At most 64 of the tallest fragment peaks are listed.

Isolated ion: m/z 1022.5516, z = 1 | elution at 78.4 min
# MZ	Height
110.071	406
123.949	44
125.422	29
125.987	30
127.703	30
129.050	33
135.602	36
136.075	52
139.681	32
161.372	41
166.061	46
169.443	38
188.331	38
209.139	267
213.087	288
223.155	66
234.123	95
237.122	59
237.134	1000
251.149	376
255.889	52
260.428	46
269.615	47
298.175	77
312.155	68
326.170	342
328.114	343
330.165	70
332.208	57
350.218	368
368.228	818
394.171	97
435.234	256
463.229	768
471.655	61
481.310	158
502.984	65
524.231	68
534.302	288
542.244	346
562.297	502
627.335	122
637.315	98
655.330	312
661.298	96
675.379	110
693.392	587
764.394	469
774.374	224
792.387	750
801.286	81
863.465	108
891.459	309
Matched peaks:
immonium H 110.071
internal PDI 326.170
internal DPD 328.114
b_3 330.165
y_3-H2O 350.218
y_3 368.228
internal PDIH 463.229
y_4 481.310
b_5-H2O 524.231
b_5 542.244
internal PDIHV 562.297
a_6 627.335
b_6-H2O 637.315
b_6 655.330
y_6-H2O 675.379
y_6 693.392
a_7 764.394
b_7-H2O 774.374
b_7 792.387
a_8 863.465
b_8 891.459
Possible identities: {"LTDPDIHVL": "firm"}
PTMs: none
Formula: C46H75N11O15
Calculated mass: 1021.5444 Da
Explained intensity: 65%
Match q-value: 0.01
Taxon: Homo sapiens

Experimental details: Sample source (organism): Homo sapiens. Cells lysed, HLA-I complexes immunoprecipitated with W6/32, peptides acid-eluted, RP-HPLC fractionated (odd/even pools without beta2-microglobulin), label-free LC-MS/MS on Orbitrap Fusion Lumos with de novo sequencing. Recorded for this sample: strain: CD4.221 HLA-C*03:03 transfectant; material: B cell line cells; treatment: HIV-1 NL4-3 infection; extract: HLA class I-bound peptides (W6/32 immunoprecipitation). Keep in mind that nobody digested this sample with a protease before measuring it. The experiment used Orbitrap Fusion Lumos as its mass spectrometer.